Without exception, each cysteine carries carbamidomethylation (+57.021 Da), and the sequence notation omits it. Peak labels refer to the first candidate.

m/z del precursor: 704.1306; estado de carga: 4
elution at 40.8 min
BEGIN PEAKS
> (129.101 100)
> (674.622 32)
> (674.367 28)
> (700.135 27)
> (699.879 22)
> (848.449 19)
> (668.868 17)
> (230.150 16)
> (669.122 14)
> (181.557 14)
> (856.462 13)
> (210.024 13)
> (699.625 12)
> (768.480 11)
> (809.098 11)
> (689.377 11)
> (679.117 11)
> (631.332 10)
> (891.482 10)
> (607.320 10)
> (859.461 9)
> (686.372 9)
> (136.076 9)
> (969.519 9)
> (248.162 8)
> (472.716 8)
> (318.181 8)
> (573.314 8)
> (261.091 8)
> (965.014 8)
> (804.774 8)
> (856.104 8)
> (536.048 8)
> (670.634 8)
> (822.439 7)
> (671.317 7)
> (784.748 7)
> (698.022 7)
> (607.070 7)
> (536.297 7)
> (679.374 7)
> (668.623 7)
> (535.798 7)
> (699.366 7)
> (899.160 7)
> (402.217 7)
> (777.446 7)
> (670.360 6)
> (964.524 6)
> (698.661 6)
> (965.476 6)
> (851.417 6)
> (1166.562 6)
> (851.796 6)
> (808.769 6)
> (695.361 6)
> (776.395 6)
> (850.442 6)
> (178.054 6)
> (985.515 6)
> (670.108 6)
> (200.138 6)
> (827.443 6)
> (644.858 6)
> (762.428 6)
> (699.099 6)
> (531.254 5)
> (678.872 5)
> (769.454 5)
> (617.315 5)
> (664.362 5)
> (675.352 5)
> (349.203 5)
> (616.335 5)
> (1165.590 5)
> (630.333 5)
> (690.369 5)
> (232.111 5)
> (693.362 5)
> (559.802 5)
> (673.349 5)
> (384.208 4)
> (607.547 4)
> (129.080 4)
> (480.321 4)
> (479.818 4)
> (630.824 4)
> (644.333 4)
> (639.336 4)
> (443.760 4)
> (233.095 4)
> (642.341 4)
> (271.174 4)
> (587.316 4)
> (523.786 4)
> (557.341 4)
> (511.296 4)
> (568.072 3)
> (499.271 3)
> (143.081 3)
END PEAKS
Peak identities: 700.14 = p-NH3++++ isotope, 699.88 = p-NH3++++, 848.45 = y21+++, 230.15 = y2-H2O, 699.63 = p-H2O++++, 686.37 = y23++++, 136.08 = immonium Y, 248.16 = y2, 573.31 = b10++, 804.77 = y20+++, 822.44 = b21+++, 784.75 = b20+++, 402.22 = b4, 777.45 = y13++, 531.25 = b5, 349.20 = y3, 630.33 = b6, 384.21 = b4-H2O, 480.32 = y8++ isotope, 479.82 = y8++, 630.82 = b11++, 443.76 = b8++, 271.17 = b3, 523.79 = b9++, 143.08 = b2
Proposed peptide: AAKMEVKKCVDTMAYEKRVLITKT (confident)
PTMs: only the fixed ones
Elemental formula: C122H213N33O36S3
Precursor mass error: -2.8 ppm
Backbone bonds with an ion: 14 of 23
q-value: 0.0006
Protein: Secretoglobin family 1D member 1 (SCGB1D1, O95968)
Order not fixed by the main ion series: T12-E16, K17-L20, K23-T24

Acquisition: organism=Homo sapiens. Sample conditions: material: tear fluid; extract: endogenous peptides (10 kDa filtrate). Prep note: protease digestion skipped. The mass spectrometer used was Orbitrap Eclipse, with HCD as the fragmentation method.